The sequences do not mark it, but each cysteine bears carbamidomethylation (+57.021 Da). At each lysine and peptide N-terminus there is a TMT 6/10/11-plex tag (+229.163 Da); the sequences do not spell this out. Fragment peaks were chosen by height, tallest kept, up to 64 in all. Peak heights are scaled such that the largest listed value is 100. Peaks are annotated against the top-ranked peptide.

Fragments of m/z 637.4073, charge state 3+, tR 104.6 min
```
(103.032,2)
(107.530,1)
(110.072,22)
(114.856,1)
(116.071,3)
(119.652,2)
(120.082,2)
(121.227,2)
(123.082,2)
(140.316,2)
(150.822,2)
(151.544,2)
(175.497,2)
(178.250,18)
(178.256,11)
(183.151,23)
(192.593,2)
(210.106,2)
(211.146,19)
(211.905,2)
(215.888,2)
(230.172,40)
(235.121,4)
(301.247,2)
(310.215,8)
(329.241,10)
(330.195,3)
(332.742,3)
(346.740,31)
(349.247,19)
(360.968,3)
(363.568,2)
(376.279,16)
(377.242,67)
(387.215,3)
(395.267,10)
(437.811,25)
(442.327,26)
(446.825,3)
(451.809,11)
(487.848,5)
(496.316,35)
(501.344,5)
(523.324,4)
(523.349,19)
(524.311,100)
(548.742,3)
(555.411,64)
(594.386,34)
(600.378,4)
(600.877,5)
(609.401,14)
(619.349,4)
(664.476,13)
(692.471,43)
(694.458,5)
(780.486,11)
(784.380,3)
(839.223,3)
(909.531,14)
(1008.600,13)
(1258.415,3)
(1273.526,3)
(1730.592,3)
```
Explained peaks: y1 (376.279), y2 (523.349), y3 (594.386), y5 (780.486), y6 (909.531), y7 (1008.600), b1 (329.241), b2 (442.327), b3 (555.411), b4 (692.471), b4^2 (346.740), b5^2 (395.267), b6^2 (451.809), b7^2 (501.344), b9-H2O^2 (600.378), a1 (301.247), a4 (664.476), PL-CO internal (183.151), PL internal (211.146), HP internal (235.121), PLV internal (310.215), immonium H (110.072), immonium F (120.082), whole tag (230.172), b9-H2O^2+i (600.877)
Candidates, best first: {"VLLHPLVESVAFK": "99%"}
Elemental formula: C86[13C]8H154N18[15N]2O21 | Calculated monoisotopic mass: 1909.1807 Da | Precursor mass error: +10.2 ppm | Explained intensity: 55% | Backbone bonds with an ion: 11 of 12 | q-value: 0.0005 | Organism: Desulfitobacterium hafniense

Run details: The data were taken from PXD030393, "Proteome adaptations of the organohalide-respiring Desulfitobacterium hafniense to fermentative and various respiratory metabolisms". Material from Desulfitobacterium hafniense DCB-2 was analysed. Enzyme: trypsin. Instrument: Orbitrap Fusion Lumos; fragmentation: HCD.